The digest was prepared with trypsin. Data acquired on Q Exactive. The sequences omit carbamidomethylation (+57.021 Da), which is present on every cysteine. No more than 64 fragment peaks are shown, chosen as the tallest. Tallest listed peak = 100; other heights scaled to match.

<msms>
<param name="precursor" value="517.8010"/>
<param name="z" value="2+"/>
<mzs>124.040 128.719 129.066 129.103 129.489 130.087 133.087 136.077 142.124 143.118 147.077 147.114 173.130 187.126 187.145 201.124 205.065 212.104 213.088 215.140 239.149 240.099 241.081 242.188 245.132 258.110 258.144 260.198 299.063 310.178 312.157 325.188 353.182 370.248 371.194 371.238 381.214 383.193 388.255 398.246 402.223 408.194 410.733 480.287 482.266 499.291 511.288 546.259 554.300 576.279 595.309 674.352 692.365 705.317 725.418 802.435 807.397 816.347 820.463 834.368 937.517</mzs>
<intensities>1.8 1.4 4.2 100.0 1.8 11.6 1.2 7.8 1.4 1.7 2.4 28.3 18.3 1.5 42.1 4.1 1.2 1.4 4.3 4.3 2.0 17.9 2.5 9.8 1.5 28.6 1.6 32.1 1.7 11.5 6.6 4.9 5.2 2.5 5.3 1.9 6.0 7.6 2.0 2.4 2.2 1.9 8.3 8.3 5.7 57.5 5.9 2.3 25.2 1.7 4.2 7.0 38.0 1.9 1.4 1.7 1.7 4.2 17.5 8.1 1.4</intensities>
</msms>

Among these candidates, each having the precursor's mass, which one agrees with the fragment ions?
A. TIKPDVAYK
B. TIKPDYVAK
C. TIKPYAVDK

TIKPDVAYK, labeled A.

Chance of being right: 99%
Fragment matches: y1-18 at 129.103; a2 at 187.145; y6 at 692.365; y1 at 147.114; y7 at 820.463; y1-17 at 130.087; y2 at 310.178; y4 at 480.287; y7^2 at 410.733; imm. Y at 136.077; int. PDVA at 383.193; y6-18 at 674.352; int. PDV at 312.157; y3 at 381.214; b2 at 215.140; y5 at 595.309; int. PDVAY at 546.259; y7-17^2 at 402.223; y7-18 at 802.435; b7 at 725.418